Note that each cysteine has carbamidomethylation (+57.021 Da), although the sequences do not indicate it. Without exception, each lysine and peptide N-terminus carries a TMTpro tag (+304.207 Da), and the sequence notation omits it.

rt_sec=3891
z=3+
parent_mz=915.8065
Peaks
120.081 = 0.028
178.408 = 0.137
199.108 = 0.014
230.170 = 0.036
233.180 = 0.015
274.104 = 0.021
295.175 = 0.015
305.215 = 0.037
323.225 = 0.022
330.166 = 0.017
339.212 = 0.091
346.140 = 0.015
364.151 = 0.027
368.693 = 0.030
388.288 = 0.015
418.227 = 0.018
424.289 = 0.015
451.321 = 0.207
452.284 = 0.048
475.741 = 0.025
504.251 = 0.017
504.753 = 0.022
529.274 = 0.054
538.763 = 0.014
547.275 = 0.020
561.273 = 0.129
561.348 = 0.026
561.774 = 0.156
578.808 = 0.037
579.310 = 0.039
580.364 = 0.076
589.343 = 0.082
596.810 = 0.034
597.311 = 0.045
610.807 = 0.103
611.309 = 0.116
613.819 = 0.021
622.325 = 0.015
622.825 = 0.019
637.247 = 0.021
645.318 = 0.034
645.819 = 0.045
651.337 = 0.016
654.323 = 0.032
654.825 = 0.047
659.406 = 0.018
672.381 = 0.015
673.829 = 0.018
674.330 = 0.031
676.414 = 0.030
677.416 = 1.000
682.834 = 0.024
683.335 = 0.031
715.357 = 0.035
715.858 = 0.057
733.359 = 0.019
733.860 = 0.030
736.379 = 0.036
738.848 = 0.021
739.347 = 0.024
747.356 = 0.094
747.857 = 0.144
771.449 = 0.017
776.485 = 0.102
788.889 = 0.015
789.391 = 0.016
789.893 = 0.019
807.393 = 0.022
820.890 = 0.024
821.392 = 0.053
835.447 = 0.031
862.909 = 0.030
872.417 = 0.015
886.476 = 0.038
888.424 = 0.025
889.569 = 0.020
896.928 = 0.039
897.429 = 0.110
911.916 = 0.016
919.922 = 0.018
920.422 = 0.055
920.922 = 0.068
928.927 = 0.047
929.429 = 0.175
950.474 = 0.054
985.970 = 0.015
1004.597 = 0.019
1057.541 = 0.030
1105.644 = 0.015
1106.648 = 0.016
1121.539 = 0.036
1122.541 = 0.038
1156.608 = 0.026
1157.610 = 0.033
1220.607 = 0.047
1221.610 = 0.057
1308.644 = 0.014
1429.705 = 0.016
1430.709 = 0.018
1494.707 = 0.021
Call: FHM(ox)VDGNVSGEFTDLVPEK
Conf.: 0.99
Elemental formula: C110[13C]14H191N25[15N]4O38S; Precursor error: +0.0 ppm; Bond coverage: 18 of 18; Protein: Activator of 90 kDa heat shock protein ATPase homolog 1 (AHSA1, O95433); Position in protein: 250-268; Observed mass: 2744.398 Da
Peak labels: 451.32 y1; 580.36 y2; 677.42 y3; 339.21 y3(2+); 776.49 y4; 889.57 y5; 1004.60 y6; 1105.64 y7; 452.28 b1; 589.34 b2; 295.18 b2(2+); 736.38 b3; 368.69 b3(2+); 835.45 b4; 418.23 b4(2+); 950.47 b5; 475.74 b5(2+); 504.25 b6(2+); 1121.54 b7; 561.27 b7(2+); 1220.61 b8; 610.81 b8(2+); 654.32 b9(2+); 682.83 b10(2+); 747.36 b11(2+); 820.89 b12(2+); 928.93 b14(2+); 659.41 y3-H2O; 672.38 b3-CH4SO; 771.45 b4-CH4SO; 886.48 b5-CH4SO; 1057.54 b7-CH4SO; 1156.61 b8-CH4SO; 645.32 b9-H2O(2+); 673.83 b10-H2O(2+); 1429.71 b11-CH4SO; 738.85 b11-NH3(2+); 919.92 b14-H2O(2+); 920.42 b14-NH3(2+); 424.29 a1; 561.35 a2; 274.10 internal SGE; 330.17 internal TDL; 346.14 internal FTD-H2O; 364.15 internal FTD; 120.08 F immonium; 305.22 intact tag; 561.77 b7(2+) 13C; 611.31 b8(2+) 13C; 645.82 b9-H2O(2+) 13C; 654.83 b9(2+) 13C; 683.34 b10(2+) 13C; 739.35 b11-NH3(2+) 13C; 747.86 b11(2+) 13C; 920.92 b14-NH3(2+) 13C; 1106.65 y7 13C; 1122.54 b7 13C; 1157.61 b8-CH4SO 13C; 1221.61 b8 13C; 1430.71 b11-CH4SO 13C

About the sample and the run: organism=Homo sapiens. Sample conditions: strain: HCT116; material: cell lysate; extract: soluble fraction after 48-58 °C heat gradient; multiplexed treatments: water control, O-acetyl-ADP-ribose, ADP-ribose, nicotinamide, NAD, AMP (1 mM each). The digesting enzyme was trypsin. The instrument was Orbitrap Fusion Lumos, and the fragmentation method was HCD.